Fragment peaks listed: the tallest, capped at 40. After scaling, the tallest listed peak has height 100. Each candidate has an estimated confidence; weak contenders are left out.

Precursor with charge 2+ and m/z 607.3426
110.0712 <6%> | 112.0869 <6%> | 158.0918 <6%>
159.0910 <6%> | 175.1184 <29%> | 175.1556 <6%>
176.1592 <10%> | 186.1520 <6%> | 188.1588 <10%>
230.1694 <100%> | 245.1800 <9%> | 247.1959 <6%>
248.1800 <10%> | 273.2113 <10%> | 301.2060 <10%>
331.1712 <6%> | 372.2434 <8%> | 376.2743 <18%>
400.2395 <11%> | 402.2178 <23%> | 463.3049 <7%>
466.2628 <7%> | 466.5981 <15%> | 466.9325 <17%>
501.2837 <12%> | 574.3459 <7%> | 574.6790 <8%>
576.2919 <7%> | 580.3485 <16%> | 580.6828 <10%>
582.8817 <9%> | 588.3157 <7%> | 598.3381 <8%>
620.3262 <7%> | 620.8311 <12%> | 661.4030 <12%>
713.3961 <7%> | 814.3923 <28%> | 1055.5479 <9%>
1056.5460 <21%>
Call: (+229.16)-AAESYSK(+229.16)
ID confidence: high, 99%
Other possibilities: none
Chemical formula: C48[13C]8H90N10[15N]2O17
Calculated monoisotopic mass: 1212.6756 Da
Mass error: -4.1 ppm
Matched intensity: 36%
Species: Mus musculus
Observed mass: 1212.671 Da
Identified fragments: y_1 = 376.27; y_2 = 463.30; y_4 = 713.40; b_1 = 301.21; b_2 = 372.24; b_3 = 501.28; b_4 = 588.32; a_1 = 273.21; precursor-H2O++ = 598.34; cleaved tag = 230.17

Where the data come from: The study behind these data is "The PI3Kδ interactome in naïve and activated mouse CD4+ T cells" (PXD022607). Derived from Mus musculus. Recorded for this sample: material: CD4+ T cell blasts; extract: streptavidin affinity purification; mixed: p110δ-AviTag vs control pull-down, unstimulated vs TCR-stimulated. The sample was digested using trypsin. Acquisition details: instrument Q Exactive Plus, fragmentation HCD.